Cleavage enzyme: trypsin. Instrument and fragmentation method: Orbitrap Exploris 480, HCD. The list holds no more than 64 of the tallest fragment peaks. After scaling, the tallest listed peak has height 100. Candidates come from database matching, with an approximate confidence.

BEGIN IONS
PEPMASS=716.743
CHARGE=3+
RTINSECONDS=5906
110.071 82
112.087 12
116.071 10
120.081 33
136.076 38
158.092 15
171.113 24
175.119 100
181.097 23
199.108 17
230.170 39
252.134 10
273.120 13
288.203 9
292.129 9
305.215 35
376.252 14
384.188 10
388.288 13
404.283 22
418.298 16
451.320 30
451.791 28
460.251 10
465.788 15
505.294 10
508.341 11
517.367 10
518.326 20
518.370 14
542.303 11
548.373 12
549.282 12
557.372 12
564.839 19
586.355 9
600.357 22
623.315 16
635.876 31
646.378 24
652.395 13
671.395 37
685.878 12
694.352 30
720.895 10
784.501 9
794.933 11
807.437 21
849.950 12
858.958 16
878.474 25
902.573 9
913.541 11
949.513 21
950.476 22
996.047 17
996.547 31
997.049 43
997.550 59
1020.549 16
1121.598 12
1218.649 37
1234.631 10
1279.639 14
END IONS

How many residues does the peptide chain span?
A total of 17 residues.

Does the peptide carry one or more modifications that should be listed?
Yes. Modification entry: a TMTpro tag on the N-terminus.

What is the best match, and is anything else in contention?
(tmtpro)-RIINEPTAAAIAYGLDR (confidence 98%)

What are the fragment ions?
175.119	y1
460.251	y4
623.315	y5
694.352	y6
807.437	y7
878.474	y8
949.513	y9
1020.549	y10
1121.598	y11
1218.649	y12
465.788	b5++
564.839	b7++
600.357	b8++
635.876	b9++
671.395	b10++
158.092	y1-NH3
273.120	y2-NH3
557.372	b2-NH3
784.501	b4-NH3
913.541	b5-NH3
292.129	int(AYG)
112.087	immonium R-NH3
136.076	immonium Y
305.215	tag ion

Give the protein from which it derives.
Heat shock 70 kDa protein 1A (HSPA1A, P0DMV8), residues 171 to 187; the same sequence is also encoded elsewhere (other genes: 1).